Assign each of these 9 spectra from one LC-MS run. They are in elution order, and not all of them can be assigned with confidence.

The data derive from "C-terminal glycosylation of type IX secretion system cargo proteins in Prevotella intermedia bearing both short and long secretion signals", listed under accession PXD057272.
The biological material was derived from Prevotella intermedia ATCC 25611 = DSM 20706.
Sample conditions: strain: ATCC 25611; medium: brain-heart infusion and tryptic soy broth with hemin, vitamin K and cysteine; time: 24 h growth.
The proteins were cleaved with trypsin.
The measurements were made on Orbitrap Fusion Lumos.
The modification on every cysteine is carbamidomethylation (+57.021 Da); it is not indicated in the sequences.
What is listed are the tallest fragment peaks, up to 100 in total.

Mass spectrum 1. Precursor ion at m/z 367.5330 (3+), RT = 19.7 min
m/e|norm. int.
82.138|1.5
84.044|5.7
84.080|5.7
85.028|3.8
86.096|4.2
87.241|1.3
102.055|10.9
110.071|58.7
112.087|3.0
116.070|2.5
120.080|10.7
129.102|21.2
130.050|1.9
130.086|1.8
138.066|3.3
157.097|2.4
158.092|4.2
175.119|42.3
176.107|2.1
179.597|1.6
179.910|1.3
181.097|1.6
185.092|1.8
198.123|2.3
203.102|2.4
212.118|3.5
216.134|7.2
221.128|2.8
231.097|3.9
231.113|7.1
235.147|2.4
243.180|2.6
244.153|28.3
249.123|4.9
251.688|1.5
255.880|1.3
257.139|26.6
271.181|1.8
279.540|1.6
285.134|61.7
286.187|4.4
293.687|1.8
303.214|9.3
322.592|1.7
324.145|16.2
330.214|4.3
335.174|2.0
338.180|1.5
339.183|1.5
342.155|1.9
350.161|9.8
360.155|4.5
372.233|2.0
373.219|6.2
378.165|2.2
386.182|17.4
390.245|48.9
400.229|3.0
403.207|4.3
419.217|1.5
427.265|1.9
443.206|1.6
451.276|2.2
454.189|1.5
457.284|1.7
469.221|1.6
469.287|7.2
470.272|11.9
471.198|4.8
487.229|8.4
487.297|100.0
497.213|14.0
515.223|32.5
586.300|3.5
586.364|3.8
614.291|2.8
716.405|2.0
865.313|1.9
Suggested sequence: HFTEVPSKR, probability 0.99
Precursor mass error: -0.2 ppm | Bonds covered: 7 of 8 | Measured neutral mass: 1099.577 Da
Peak identities: 84.044 E-H2O immonium | 84.080 K-NH3 immonium | 102.055 E immonium | 110.071 H immonium | 112.087 R-NH3 immonium | 120.080 F immonium | 157.097 PS-CO internal | 158.092 y1-NH3 | 175.119 y1 | 185.092 PS internal | 198.123 SK-H2O internal | 203.102 TE-CO internal | 216.134 SK internal | 221.128 FT-CO internal | 231.097 TE internal | 231.113 FT-H2O internal | 235.147 y4-H2O 2+ | 244.153 y4 2+ | 249.123 FT internal | 257.139 a2 | 285.134 b2 | 286.187 y2-NH3 | 293.687 y5 2+ | 303.214 y2 | 360.155 FTE-H2O internal | 372.233 y3-H2O | 373.219 y3-NH3 | 378.165 FTE internal | 386.182 b3 | 390.245 y3 | 469.287 y4-H2O | 470.272 y4-NH3 | 487.229 a4 | 487.297 y4 | 497.213 b4-H2O | 515.223 b4 | 586.300 a5 | 586.364 y5 | 614.291 b5

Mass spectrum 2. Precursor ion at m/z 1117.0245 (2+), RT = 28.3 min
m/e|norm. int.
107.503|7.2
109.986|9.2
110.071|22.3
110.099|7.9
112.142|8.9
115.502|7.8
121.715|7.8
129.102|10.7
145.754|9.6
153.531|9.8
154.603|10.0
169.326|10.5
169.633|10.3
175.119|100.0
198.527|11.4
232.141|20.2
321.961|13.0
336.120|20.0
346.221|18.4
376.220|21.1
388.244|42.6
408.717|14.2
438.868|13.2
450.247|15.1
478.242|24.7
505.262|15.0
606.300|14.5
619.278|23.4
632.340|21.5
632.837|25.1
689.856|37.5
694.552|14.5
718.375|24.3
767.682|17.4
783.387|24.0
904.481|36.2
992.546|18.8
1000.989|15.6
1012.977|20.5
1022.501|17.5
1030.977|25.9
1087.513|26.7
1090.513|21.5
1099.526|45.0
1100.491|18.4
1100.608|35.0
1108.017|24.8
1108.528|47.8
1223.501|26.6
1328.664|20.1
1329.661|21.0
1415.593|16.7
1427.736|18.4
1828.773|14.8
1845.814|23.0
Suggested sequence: GDYIICDDRDHASIVDGRR, probability 0.60
Measured neutral mass: 2232.034 Da
Peak identities: 110.071 H immonium | 175.119 y1 | 336.120 b3 | 388.244 y3 | 632.340 y11-H2O 2+ | 632.837 y11-NH3 2+ | 689.856 y12-H2O 2+ | 992.546 y9-H2O | 1108.017 prec-H2O 2+ | 1108.528 prec-H2O 2+ isotope | 1223.501 b10 | 1828.773 b16-NH3 | 1845.814 b16

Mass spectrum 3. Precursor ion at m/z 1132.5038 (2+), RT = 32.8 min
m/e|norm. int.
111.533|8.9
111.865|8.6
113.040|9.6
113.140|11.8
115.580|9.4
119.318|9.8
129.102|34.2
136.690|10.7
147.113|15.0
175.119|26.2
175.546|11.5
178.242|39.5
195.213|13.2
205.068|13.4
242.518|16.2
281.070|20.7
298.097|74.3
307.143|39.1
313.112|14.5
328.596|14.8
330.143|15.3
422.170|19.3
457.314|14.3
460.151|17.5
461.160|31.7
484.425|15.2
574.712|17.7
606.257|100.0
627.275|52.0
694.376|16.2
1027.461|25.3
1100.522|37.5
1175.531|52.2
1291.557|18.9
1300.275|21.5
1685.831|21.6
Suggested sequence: CHYEGTLIDGTKFDSSYDR, probability 0.90
Precursor mass error: +3.5 ppm | Bonds covered: 5 of 18 | Measured neutral mass: 2262.993 Da
Peak identities: 175.119 y1 | 298.097 b2 | 461.160 b3 | 627.275 y5 | 1175.531 y10

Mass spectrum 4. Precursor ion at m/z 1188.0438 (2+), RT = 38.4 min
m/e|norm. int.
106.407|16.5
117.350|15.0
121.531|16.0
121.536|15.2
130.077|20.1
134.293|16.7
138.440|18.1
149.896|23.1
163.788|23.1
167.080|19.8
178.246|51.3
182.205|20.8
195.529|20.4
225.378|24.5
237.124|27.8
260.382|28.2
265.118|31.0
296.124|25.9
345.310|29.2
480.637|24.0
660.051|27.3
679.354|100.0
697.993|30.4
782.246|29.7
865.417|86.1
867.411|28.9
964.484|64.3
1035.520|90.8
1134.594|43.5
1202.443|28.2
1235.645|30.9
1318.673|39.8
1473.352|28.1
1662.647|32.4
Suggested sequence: TYTPSEGEQM(+15.99)TVAVADFQTAGR, probability 0.90
Precursor mass error: -0.7 ppm | Bonds covered: 7 of 21 | Measured neutral mass: 2374.073 Da
Peak identities: 237.124 a2 | 265.118 b2 | 679.354 y6 | 865.417 y8 | 964.484 y9 | 1035.520 y10 | 1134.594 y11 | 1235.645 y12 | 1318.673 y13-CH4SO

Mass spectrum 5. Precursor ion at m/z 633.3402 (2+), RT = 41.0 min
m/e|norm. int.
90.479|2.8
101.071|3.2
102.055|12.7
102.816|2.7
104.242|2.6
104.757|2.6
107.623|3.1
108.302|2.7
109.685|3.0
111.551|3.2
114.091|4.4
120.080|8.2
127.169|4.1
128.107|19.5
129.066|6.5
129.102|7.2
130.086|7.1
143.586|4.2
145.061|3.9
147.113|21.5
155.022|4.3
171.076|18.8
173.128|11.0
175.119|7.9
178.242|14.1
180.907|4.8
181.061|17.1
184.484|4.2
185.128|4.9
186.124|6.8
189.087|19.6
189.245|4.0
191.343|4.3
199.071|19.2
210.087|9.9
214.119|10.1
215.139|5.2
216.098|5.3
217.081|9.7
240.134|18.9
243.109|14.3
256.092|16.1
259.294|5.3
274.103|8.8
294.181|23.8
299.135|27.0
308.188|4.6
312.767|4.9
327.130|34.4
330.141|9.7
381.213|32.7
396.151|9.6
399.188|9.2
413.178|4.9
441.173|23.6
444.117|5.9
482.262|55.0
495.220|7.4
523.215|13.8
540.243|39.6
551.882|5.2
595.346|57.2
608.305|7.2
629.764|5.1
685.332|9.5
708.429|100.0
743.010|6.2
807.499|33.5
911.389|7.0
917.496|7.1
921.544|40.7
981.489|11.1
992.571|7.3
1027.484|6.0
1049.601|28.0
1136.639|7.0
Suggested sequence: ESGANVLLTSFK, probability 0.99
Precursor mass error: -0.4 ppm | Bonds covered: 11 of 11 | Measured neutral mass: 1264.666 Da
Peak identities: 101.071 GA-CO internal | 102.055 a1 | 120.080 F immonium | 129.066 GA internal | 129.102 y1-H2O | 130.086 y1-NH3 | 145.061 SG internal | 147.113 y1 | 186.124 NV-CO internal | 189.087 a2 | 199.071 b2-H2O | 214.119 NV internal | 215.139 LT internal | 216.098 SGA internal | 217.081 b2 | 243.109 GAN internal | 256.092 b3-H2O | 274.103 b3 | 294.181 y2 | 327.130 b4-H2O | 330.141 SGAN internal | 381.213 y3 | 441.173 b5-H2O | 482.262 y4 | 540.243 b6-H2O | 595.346 y5 | 708.429 y6 | 807.499 y7 | 921.544 y8 | 992.571 y9 | 1049.601 y10 | 1136.639 y11

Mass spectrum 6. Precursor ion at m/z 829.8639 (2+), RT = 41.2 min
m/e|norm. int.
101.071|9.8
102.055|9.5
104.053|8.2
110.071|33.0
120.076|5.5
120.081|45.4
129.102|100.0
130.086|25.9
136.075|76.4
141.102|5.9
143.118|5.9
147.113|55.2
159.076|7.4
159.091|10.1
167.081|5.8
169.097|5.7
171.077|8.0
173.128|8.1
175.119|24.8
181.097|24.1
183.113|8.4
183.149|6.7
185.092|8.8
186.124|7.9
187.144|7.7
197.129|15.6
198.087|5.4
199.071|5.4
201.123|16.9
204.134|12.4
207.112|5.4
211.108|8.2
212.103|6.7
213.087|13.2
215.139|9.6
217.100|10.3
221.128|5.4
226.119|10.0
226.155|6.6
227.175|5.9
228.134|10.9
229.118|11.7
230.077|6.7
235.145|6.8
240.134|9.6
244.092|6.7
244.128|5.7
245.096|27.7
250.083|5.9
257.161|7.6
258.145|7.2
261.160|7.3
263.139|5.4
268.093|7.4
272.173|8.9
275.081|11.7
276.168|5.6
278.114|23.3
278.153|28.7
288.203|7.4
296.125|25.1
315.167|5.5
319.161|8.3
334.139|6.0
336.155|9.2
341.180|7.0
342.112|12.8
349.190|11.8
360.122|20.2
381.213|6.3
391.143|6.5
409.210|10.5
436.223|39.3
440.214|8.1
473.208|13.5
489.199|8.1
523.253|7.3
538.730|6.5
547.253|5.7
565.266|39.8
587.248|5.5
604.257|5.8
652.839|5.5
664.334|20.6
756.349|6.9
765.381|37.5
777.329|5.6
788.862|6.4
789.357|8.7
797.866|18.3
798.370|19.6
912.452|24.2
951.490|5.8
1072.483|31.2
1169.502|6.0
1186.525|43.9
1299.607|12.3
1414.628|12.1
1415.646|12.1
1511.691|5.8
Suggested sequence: M(+15.99)PDLNCFTVESAMK, probability 0.99
Precursor mass error: -1.1 ppm | Bonds covered: 13 of 13 | Measured neutral mass: 1657.713 Da
Peak identities: 102.055 E immonium | 104.053 M immonium | 120.081 F immonium | 129.102 y1-H2O | 130.086 y1-NH3 | 147.113 y1 | 181.097 b2-CH4SO | 217.100 a2 | 245.096 b2 | 278.153 y2 | 296.125 b3-CH4SO | 342.112 b3-H2O | 349.190 y3 | 360.122 b3 | 409.210 b4-CH4SO | 436.223 y4 | 440.214 PDLN internal | 473.208 b4 | 523.253 b5-CH4SO | 547.253 y5-H2O | 565.266 y5 | 587.248 b5 | 664.334 y6 | 756.349 y13 2+ | 765.381 y7 | 797.866 prec-CH4SO 2+ | 798.370 prec-CH4SO 2+ isotope | 912.452 y8 | 1072.483 y9 | 1169.502 y10-NH3 | 1186.525 y10 | 1299.607 y11 | 1414.628 y12 | 1511.691 y13

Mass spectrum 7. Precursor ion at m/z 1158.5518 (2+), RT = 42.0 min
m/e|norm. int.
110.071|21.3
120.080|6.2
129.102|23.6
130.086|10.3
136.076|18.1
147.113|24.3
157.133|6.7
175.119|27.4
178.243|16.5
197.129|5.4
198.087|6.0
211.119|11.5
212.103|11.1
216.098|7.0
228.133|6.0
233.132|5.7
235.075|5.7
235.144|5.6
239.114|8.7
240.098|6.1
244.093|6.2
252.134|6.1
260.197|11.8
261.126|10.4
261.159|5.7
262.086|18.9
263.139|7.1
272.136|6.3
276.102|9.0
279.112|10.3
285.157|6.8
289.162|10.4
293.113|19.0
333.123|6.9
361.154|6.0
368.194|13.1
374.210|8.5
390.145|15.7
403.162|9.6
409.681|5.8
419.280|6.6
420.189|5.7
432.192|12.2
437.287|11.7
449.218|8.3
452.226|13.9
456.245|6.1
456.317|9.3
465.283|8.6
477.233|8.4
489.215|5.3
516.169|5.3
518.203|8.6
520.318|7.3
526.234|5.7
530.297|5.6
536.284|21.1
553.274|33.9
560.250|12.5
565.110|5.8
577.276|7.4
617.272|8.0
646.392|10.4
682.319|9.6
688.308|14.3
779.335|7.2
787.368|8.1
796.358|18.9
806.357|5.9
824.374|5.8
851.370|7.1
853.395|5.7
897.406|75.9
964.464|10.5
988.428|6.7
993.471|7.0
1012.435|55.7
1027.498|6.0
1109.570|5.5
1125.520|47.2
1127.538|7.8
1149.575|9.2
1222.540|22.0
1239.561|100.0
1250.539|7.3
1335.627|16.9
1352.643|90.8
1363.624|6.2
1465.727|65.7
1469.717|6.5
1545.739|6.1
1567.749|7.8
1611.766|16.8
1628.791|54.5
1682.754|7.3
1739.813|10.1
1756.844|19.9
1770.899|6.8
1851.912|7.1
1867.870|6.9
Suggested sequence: AVGGM(+15.99)QQYLLNLDTNETYNR, probability 0.99
Precursor mass error: +1.7 ppm | Bonds covered: 17 of 19 | Measured neutral mass: 2315.089 Da
Peak identities: 136.076 Y immonium | 175.119 y1 | 198.087 TN-H2O internal | 216.098 TN internal | 228.133 b3 | 244.093 NE internal | 262.086 GGM(+15.99) internal | 272.136 y2-NH3 | 276.102 M(+15.99)Q internal | 285.157 b4 | 289.162 y2 | 333.123 GM(+15.99)Q internal | 361.154 VGGM(+15.99) internal | 368.194 b5-CH4SO | 390.145 GGM(+15.99)Q internal | 420.189 QQY internal | 432.192 b5 | 452.226 y3 | 456.245 LNLD internal | 553.274 y4 | 560.250 b6 | 682.319 y5 | 688.308 b7 | 779.335 y6-NH3 | 787.368 b8-CH4SO | 796.358 y6 | 851.370 b8 | 897.406 y7 | 964.464 b9 | 1012.435 y8 | 1125.520 y9 | 1222.540 y10-NH3 | 1239.561 y10 | 1335.627 y11-NH3 | 1352.643 y11 | 1465.727 y12 | 1611.766 y13-NH3 | 1628.791 y13 | 1739.813 y14-NH3 | 1756.844 y14 | 1867.870 y15-NH3

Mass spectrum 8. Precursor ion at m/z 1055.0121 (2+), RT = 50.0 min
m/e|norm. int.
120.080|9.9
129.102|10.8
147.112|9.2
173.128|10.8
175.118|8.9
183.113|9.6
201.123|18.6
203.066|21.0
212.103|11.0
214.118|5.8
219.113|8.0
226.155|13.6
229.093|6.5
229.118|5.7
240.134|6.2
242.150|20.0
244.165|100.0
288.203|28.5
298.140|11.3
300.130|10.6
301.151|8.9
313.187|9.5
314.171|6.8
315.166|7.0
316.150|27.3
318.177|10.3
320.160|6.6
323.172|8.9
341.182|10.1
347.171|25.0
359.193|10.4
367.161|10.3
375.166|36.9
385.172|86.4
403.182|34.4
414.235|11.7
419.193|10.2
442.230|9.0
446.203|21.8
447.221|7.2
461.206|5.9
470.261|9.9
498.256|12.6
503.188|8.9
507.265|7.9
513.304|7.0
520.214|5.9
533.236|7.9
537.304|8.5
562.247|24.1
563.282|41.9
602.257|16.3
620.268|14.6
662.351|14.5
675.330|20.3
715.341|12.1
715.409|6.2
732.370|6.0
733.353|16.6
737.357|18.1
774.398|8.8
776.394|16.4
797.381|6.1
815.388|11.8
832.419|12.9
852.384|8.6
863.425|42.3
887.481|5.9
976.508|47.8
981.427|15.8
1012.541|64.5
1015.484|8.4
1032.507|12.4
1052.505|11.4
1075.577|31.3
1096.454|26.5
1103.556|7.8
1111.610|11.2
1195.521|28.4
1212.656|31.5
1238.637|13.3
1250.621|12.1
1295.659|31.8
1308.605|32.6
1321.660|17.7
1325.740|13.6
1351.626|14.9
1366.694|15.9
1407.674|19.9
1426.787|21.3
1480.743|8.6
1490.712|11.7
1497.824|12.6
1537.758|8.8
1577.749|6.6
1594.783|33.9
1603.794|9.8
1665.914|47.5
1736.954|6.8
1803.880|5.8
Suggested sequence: IQAELM(+15.99)VLVDEDTEAFNR, probability 0.90
Precursor mass error: +0.0 ppm | Bonds covered: 12 of 17 | Measured neutral mass: 2108.010 Da
Peak identities: 120.080 F immonium | 175.118 y1 | 242.150 b2 | 313.187 b3 | 414.235 a4 | 442.230 b4 | 507.265 y4 | 537.304 b5-H2O | 737.357 y6 | 852.384 y7 | 981.427 y8 | 1096.454 y9 | 1195.521 y10 | 1308.605 y11 | 1407.674 y12 | 1490.712 y13-CH4SO | 1603.794 y14-CH4SO | 1803.880 y16-CH4SO

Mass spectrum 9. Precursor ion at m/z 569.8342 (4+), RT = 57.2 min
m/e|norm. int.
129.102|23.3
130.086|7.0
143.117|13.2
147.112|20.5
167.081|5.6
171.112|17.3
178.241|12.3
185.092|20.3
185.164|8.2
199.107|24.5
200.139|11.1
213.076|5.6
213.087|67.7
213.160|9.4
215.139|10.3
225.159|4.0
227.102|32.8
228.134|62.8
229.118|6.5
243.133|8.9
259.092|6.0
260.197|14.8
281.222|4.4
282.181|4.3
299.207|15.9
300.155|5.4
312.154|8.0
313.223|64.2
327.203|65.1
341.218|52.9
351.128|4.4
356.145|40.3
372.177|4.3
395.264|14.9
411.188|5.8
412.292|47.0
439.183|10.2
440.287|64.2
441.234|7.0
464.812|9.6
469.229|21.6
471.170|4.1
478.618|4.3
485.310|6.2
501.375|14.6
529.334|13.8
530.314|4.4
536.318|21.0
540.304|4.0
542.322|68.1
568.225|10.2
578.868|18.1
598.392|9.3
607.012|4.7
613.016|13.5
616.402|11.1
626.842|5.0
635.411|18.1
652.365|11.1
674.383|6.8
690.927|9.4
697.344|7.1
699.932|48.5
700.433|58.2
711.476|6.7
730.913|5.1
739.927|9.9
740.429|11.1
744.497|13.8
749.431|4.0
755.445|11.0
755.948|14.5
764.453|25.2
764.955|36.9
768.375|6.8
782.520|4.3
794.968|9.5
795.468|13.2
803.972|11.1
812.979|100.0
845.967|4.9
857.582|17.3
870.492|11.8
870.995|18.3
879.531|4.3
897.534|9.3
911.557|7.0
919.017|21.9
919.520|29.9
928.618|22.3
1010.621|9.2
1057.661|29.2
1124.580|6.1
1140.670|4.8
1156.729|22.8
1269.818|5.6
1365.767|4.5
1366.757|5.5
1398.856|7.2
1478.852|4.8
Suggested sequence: LGGIVPDPEEIVEALKDKLIK, probability 0.99
Precursor mass error: +1.7 ppm | Bonds covered: 18 of 20 | Measured neutral mass: 2275.308 Da
Peak identities: 129.102 y1-H2O | 130.086 y1-NH3 | 143.117 a2 | 147.112 y1 | 171.112 b2 | 185.092 PD-CO internal | 185.164 IV-CO internal | 199.107 PE-CO internal | 200.139 a3 | 213.087 PD internal | 213.160 IV internal | 215.139 EI-CO internal | 227.102 PE internal | 228.134 b3 | 229.118 VE internal | 243.133 EI internal | 259.092 EE internal | 260.197 y2 | 300.155 VEA internal | 312.154 VPD internal | 313.223 a4 | 327.203 GGIV internal | 341.218 b4 | 356.145 PEE internal | 372.177 EEI internal | 412.292 a5 | 439.183 PDPE internal | 440.287 b5 | 464.812 y8 2+ | 469.229 PEEI internal | 471.170 DPEE internal | 485.310 LKDK internal | 501.375 y4 | 529.334 y9 2+ | 542.322 y14 3+ | 568.225 PDPEE internal | 578.868 y10 2+ | 598.392 y5-H2O | 613.016 y16 3+ | 616.402 y5 | 635.411 y11 2+ | 652.365 b7 | 690.927 y12-H2O 2+ | 697.344 PEEIVE internal | 699.932 y12 2+ | 700.433 y12 2+ isotope | 744.497 y6 | 755.445 y13-H2O 2+ | 755.948 y13-H2O 2+ isotope | 764.453 y13 2+ | 764.955 y13 2+ isotope | 803.972 y14-H2O 2+ | 812.979 y14 2+ | 857.582 y7 | 870.492 y15 2+ | 870.995 y15 2+ isotope | 919.017 y16 2+ | 919.520 y16 2+ isotope | 928.618 y8 | 1057.661 y9 | 1156.729 y10 | 1269.818 y11 | 1398.856 y12